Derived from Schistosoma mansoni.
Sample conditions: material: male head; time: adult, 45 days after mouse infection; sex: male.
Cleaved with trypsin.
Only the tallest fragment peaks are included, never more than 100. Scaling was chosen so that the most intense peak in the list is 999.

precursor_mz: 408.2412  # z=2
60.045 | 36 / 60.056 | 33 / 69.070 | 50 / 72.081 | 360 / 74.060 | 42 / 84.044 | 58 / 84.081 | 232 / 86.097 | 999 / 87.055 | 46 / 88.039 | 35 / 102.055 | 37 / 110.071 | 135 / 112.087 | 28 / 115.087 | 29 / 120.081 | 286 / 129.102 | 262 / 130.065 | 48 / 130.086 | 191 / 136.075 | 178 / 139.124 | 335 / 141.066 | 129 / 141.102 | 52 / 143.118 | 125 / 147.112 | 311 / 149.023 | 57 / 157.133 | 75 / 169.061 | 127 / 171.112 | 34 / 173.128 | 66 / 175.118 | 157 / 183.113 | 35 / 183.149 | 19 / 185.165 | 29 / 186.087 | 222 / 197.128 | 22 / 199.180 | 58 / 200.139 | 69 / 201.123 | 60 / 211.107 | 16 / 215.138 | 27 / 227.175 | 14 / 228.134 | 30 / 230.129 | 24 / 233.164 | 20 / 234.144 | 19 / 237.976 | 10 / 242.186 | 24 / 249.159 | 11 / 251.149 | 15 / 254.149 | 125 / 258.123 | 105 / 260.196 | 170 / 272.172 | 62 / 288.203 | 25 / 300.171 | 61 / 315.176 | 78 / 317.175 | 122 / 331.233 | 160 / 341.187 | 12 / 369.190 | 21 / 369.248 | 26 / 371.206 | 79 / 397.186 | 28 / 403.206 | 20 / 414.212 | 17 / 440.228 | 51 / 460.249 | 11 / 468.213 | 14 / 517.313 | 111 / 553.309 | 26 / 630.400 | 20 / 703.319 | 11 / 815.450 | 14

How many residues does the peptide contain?
7 residues long.

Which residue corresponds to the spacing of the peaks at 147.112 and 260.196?
With a residue mass of 113.084, leucine or isoleucine (L/I) matches the gap of 113.084.

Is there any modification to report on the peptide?
No.

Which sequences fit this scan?
ANIWALK (99%)

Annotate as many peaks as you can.
84.081 immonium K-NH3
86.097 immonium L/I
87.055 immonium N
129.102 y1-H2O
130.086 y1-NH3
147.112 y1
169.061 b2-NH3
186.087 b2
242.186 y2-H2O
260.196 y2
331.233 y3
371.206 internal IWA
414.212 internal NIW
517.313 y4
630.400 y5

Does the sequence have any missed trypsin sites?
Count: 0.

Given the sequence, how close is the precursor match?
Expected m/z 408.2423; deviation -2.8 ppm.

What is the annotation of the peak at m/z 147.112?
You are looking at y1 at m/z 147.112, which corresponds to the last residue (K), charge 1+.